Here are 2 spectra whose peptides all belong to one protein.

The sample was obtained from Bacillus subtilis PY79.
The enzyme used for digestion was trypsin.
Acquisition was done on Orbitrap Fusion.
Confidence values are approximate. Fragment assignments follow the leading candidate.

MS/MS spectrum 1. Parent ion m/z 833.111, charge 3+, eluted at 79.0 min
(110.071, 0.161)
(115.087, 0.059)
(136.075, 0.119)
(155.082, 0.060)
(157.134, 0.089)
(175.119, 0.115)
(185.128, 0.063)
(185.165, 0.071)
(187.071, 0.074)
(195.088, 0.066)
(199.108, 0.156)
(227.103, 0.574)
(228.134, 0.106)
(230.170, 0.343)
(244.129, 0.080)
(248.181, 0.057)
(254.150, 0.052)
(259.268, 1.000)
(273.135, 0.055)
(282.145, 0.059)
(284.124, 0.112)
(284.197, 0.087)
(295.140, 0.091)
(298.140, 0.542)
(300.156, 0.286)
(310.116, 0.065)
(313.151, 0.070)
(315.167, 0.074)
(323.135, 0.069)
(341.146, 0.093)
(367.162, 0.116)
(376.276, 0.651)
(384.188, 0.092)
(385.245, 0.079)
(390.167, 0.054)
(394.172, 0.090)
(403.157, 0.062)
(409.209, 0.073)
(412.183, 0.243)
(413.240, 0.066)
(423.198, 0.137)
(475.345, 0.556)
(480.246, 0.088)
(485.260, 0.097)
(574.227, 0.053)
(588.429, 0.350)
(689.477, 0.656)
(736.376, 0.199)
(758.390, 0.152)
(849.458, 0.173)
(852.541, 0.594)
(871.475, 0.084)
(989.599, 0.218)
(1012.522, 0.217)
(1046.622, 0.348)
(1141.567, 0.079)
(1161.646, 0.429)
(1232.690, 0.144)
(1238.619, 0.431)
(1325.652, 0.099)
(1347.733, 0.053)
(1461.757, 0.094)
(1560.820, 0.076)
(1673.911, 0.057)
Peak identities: 110.071 imm H, 136.075 imm Y, 155.082 int(GP), 157.134 int(AI-CO), 185.128 int(AI), 187.071 int(EG), 195.088 int(GH), 199.108 int(PE-CO), 227.103 int(PE), 230.170 tag ion, 282.145 int(IEG-H2O), 284.124 int(GPE), 284.197 int(GIL), 298.140 int(PEA), 300.156 int(IEG), 310.116 int(DGH), 313.151 a4, 323.135 b4-H2O, 341.146 b4, 376.276 y1, 384.188 a5, 394.172 b5-H2O, 412.183 b5, 413.240 int(IEGI), 475.345 y2, 588.429 y3, 689.477 y4, 852.541 y5, 989.599 y6, 1046.622 y7, 1161.646 y8, 1232.690 y9, 1461.757 y11, 1560.820 y12, 1673.911 y13
Candidate: GGPEAIEGILVDNADGHYTIVK[+229.1629] (99%)

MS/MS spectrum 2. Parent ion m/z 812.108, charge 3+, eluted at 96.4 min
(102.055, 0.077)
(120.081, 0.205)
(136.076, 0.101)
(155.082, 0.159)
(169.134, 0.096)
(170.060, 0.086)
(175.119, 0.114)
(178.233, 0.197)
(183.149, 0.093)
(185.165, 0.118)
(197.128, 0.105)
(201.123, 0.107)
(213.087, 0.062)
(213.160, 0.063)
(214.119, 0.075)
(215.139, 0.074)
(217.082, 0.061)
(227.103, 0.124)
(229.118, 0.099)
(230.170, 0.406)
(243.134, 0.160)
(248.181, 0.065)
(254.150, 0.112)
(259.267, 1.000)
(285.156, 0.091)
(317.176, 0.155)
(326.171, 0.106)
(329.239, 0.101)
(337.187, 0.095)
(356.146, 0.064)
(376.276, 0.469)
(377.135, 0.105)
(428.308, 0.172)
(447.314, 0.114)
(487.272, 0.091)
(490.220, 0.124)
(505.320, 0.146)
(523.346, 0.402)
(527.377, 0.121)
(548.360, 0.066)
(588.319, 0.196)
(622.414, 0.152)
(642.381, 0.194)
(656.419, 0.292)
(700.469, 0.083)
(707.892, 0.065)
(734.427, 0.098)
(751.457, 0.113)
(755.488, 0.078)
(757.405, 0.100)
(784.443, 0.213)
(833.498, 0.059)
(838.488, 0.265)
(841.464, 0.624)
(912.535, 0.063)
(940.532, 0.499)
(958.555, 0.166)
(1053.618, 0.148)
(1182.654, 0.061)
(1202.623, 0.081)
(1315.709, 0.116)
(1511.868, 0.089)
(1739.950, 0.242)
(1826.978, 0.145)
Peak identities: 102.055 imm E, 120.081 imm F, 230.170 tag ion, 254.150 int(PVG), 376.276 y1, 487.272 b2, 523.346 y2, 588.319 b3, 622.414 y3, 734.427 y4-NH3, 751.457 y4, 784.443 b5, 838.488 y5, 841.464 b6, 912.535 a7, 940.532 b7, 1053.618 b8, 1182.654 b9
Candidate: [+229.1629]-EQTPVGVLEADDLSEVFK[+229.1629] (99%)

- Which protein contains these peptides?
  Spore coat protein B (cotB, P07789).

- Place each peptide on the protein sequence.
  EQTPVGVLEADDLSEVFK (156-173), GGPEAIEGILVDNADGHYTIVK (185-206).

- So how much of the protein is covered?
  Residue count: 40 covered of 380 total (11%).